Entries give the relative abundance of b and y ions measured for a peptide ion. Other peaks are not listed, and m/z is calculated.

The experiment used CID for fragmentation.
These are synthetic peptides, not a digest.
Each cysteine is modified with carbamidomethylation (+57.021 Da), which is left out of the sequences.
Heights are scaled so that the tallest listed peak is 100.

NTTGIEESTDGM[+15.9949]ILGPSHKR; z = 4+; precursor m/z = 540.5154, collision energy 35
175.119 1 y1
216.098 5 b2
264.156 1 y4^2+
265.493 1 y7^3+
303.187 1 y8^3+
303.214 1 y2
317.146 1 b3
341.193 2 y6^2+
352.199 1 y9^3+
371.206 1 y10^3+
374.167 1 b4
397.735 1 y7^2+
409.549 4 y11^3+
440.273 3 y3
443.231 6 y12^3+
454.277 4 y8^2+
472.242 8 y13^3+
487.251 9 b5
515.256 6 y14^3+
527.305 100 y4
527.795 100 y9^2+
556.306 7 y10^2+
595.965 2 y16^3+
613.819 22 y11^2+
614.972 9 y17^3+
616.294 7 b6
624.358 1 y5
648.655 37 y18^3+
662.314 1 b19^3+
664.343 17 y12^2+
681.379 3 y6
682.337 4 y19^3+
707.859 15 y13^2+
745.336 4 b7
772.380 7 y14^2+
794.463 2 y7
832.368 1 b8
836.902 1 y15^2+
893.444 1 y16^2+
907.547 1 y8
933.416 1 b9
1048.443 1 b10
1054.583 1 y9
1111.604 1 y10
1365.584 1 b13

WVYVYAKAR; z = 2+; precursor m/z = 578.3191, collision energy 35
175.119 2 y1
223.148 1 y4^2+
246.156 5 y2
286.155 23 b2
304.679 4 y5^2+
354.214 1 y6^2+
374.251 7 y3
435.745 63 y7^2+
445.288 16 y4
449.218 22 b3
485.279 12 y8^2+
491.263 1 b8^2+
548.287 10 b4
608.352 55 y5
707.420 33 y6
711.350 3 b5
782.387 3 b6
870.483 100 y7
910.482 1 b7
969.552 4 y8
981.519 3 b8

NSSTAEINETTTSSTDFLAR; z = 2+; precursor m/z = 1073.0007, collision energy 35
359.240 7 y3
390.162 1 b4
461.199 1 b5
506.309 16 y4
590.242 7 b6
600.299 1 y11^2+
621.336 15 y5
703.326 13 b7
721.842 1 y13^2+
722.383 18 y6
778.384 1 y14^2+
809.415 48 y7
817.369 5 b8
842.905 1 y15^2+
878.423 3 y16^2+
896.447 68 y8
928.947 8 y17^2+
946.411 20 b9
972.463 9 y18^2+
997.495 49 y9
1015.979 4 y19^2+
1047.459 18 b10
1098.543 51 y10
1148.507 7 b11
1199.590 65 y11
1249.554 10 b12
1328.633 32 y12
1336.586 7 b13
1423.618 3 b14
1442.676 100 y13
1524.666 2 b15
1555.760 38 y14
1639.693 9 b16
1684.802 22 y15
1755.840 8 y16
1786.761 7 b17
1856.887 3 y17
1899.845 8 b18
1943.919 1 y18
1970.883 5 b19

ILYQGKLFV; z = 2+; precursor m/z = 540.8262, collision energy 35
227.175 32 b2
265.155 14 y2
282.181 1 y5^2+
346.211 1 y6^2+
352.211 1 b6^2+
378.239 2 y3
390.239 11 b3
408.753 3 b7^2+
427.742 61 y7^2+
482.287 35 b8^2+
484.284 5 y8^2+
506.334 3 y4
518.297 23 b4
563.355 33 y5
575.319 2 b5
691.414 20 y6
703.414 7 b6
816.498 30 b7
854.477 100 y7
963.566 36 b8
967.561 5 y8

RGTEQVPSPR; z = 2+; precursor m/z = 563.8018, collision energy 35
175.119 3 y1
214.130 1 b2
272.172 4 y2
278.166 1 y5^2+
315.178 2 b3
336.177 1 b6^2+
342.195 1 y6^2+
359.204 1 y3
384.704 1 b7^2+
406.717 1 y7^2+
428.220 1 b8^2+
444.220 18 b4
456.257 13 y4
457.241 3 y8^2+
476.746 1 b9^2+
555.325 100 y5
572.279 5 b5
671.347 33 b6
683.383 26 y6
768.400 2 b7
812.426 3 y7
855.432 22 b8
913.474 4 y8
952.485 5 b9
970.495 18 y9